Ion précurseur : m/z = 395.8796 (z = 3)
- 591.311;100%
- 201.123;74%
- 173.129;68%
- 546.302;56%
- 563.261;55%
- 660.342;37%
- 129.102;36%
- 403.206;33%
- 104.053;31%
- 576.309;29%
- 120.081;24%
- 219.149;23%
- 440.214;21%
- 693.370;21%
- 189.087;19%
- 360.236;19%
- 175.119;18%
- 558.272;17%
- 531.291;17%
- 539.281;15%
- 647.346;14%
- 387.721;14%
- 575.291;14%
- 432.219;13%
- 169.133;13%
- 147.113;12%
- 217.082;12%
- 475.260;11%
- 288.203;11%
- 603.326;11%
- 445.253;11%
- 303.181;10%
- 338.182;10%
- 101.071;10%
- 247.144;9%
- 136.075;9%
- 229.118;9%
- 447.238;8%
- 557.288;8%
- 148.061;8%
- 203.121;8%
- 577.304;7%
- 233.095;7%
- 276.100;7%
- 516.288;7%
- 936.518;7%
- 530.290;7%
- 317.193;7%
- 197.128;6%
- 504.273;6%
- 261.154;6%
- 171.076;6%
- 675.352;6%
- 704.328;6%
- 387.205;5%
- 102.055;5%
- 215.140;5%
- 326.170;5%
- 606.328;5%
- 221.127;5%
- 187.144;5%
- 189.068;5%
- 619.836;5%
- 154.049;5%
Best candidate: PVENVATDGKR, probability 0.99
Modifications: none
Monoisotopic mass: 1184.6149 Da
Backbone bonds with an ion: 8 of 10
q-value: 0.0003
Measured neutral mass: 1184.617 Da
Residues the ladder does not order: P1-V2, G9-K10
Identified fragments: 175.119 (y1), 360.236 (y3), 475.260 (y4), 576.309 (y5), 647.346 (y6), 197.128 (b2), 326.170 (b3), 440.214 (b4), 539.281 (b5), 169.133 (a2), 102.055 (E immonium)

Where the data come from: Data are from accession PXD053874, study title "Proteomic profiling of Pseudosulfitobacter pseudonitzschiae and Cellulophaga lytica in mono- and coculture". The study's record names Cellulophaga lytica and Pseudosulfitobacter pseudonitzschiae. Conditions of this sample: material: cells from agar colonies; medium: RMAR agar (1.2% agar). Proteins were cut into peptides with trypsin. Fragmentation was carried out by HCD, with Orbitrap Exploris 480 as the instrument.